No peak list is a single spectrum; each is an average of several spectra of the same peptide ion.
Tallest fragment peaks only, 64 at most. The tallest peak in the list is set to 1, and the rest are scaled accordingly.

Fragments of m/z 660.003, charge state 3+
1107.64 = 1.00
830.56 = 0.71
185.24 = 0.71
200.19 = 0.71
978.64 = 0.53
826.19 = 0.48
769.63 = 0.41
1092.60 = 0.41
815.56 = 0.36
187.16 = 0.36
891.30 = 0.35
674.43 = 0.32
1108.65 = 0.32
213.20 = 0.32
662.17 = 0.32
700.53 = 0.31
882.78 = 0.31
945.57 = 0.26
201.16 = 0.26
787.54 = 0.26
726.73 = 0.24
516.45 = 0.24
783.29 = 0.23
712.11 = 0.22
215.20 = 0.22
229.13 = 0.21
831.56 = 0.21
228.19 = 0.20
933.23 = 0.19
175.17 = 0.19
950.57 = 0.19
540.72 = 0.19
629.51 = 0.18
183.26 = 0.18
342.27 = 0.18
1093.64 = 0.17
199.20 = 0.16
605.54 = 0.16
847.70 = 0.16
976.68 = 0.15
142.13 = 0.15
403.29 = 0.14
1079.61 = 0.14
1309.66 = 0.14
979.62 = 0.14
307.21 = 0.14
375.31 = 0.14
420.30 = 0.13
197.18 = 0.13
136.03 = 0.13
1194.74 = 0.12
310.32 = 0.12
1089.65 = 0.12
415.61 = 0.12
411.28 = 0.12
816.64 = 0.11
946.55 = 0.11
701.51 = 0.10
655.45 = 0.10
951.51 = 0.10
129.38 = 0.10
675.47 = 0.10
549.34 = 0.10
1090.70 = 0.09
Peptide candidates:
1. ITILDLDDEYINC(+57.02)RPK (confidence 99%)
Modified residues: carbamidomethylation on C13
Molecular formula: C86H140N22O29S
Annotation: [(826.19, "y13^2+"), (769.63, "y12^2+"), (187.16, "a2"), (674.43, "y5"), (882.78, "y14^2+"), (787.54, "y6"), (712.11, "y11^2+"), (215.20, "b2"), (933.23, "y15^2+"), (950.57, "y7"), (540.72, "y8^2+"), (1079.61, "y8"), (1309.66, "y10"), (197.18, "b2-H2O"), (136.03, "imm Y"), (1194.74, "y9"), (310.32, "b3-H2O"), (655.45, "y10^2+"), (951.51, "y7 13C"), (675.47, "y5 13C")]

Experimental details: In terms of species, the sample is from Zea mays. Ions fragmented via HCD. The fragment scans are low resolution (about ±0.5 m/z).